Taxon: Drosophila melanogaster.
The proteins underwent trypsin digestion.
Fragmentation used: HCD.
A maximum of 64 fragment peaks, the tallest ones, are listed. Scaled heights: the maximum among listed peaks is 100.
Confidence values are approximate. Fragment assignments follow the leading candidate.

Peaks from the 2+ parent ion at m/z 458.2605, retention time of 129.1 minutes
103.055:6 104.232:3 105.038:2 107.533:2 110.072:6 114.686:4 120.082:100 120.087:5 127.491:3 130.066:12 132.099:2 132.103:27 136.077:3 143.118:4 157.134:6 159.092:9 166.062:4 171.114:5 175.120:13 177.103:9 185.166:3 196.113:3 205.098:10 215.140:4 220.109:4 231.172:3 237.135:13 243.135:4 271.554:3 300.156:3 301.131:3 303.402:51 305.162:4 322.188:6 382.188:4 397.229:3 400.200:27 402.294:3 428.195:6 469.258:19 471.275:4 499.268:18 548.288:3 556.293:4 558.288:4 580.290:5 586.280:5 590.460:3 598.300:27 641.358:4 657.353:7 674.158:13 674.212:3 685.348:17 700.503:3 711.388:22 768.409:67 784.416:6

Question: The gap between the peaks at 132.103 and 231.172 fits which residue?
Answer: Observed difference: 99.069. Matching residue: valine (V). Residue mass: 99.068.

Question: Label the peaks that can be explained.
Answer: 132.103 is y1 +L, 231.172 is y2 +V, 237.135 is b2 +VH, 400.200 is b3 +Y, 499.268 is b4 +V, 685.348 is b5 +W, 784.416 is b6 +V, 382.188 is b3-H2O, 471.275 is a4, 657.353 is a5, 548.288 is internal YVWV, 586.280 is internal HYVW, 110.072 is imm H, 136.077 is imm Y, 159.092 is imm W

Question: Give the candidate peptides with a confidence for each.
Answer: VHYVWVL 0.95